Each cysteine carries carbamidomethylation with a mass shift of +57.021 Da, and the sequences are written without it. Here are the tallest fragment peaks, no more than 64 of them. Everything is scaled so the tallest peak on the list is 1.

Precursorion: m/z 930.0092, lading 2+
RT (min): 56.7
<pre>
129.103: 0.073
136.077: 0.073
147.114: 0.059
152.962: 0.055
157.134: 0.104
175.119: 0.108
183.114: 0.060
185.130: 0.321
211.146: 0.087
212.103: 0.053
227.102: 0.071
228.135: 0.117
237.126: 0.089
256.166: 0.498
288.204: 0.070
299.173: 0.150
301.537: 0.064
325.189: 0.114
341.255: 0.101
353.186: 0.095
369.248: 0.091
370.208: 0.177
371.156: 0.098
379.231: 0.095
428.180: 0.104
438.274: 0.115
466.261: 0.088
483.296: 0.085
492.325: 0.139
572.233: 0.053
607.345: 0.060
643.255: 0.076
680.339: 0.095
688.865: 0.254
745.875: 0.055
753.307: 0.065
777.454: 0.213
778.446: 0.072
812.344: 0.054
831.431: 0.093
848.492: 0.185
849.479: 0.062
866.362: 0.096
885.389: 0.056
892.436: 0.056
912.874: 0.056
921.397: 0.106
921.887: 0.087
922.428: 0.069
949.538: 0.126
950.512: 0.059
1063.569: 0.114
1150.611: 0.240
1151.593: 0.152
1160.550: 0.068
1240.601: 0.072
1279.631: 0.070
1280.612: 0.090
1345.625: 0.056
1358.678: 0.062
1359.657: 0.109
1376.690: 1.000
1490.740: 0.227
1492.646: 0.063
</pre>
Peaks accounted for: no assignments
Best hit: not identified
Measured neutral mass: 1858.004 Da

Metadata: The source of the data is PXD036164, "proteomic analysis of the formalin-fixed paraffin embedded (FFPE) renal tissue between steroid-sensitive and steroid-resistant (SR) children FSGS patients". The sample comes from Homo sapiens. Conditions of this sample: material: kidney biopsy, formalin-fixed paraffin-embedded; clinical group: focal segmental glomerulosclerosis (children). Proteolytic enzyme: trypsin. How were the spectra acquired? On Q Exactive HF, using HCD.